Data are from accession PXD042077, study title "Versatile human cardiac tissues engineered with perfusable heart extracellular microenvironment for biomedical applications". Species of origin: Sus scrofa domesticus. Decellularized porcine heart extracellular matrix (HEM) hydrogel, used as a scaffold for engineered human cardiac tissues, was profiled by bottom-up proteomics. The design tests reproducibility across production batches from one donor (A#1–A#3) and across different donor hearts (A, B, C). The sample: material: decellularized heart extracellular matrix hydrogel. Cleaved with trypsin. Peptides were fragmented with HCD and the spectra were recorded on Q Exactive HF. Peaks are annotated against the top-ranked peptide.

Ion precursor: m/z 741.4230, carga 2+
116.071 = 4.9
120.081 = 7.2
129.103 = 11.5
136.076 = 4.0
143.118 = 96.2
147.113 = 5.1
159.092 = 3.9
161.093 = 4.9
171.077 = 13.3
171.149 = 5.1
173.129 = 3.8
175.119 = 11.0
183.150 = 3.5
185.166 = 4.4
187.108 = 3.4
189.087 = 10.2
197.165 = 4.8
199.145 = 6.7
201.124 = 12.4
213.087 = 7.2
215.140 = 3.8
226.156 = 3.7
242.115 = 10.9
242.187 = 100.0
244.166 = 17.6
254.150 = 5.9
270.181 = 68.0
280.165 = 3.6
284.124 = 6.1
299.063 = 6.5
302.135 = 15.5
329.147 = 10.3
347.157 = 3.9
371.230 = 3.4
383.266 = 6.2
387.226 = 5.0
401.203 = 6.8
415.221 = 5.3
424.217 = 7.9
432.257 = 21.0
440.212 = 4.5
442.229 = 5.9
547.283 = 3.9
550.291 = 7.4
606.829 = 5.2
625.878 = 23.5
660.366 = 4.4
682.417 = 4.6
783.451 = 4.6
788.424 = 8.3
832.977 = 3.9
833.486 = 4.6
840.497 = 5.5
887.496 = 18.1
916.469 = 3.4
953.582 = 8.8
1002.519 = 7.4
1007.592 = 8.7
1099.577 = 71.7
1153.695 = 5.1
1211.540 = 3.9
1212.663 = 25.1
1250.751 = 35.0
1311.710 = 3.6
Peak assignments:
y1 +R: 175.119
y4 +ASV: 432.257
y5 +D: 547.283
y6 +L: 660.366
y7 +Q: 788.424
y8 +V: 887.496
y9 +D: 1002.519
y10 +P: 1099.577
y10++: 550.291
y11 +L: 1212.663
y11++: 606.829
b2 +[Carbamidomethyl]-IV: 270.181
b3 +L: 383.266
a1: 143.118
a2: 242.187
int(SV): 187.108
int(PD): 213.087
int(PDVQ): 440.212
What it could be:
1. [Carbamidomethyl]-IVLPDVQLDASVR | 0.60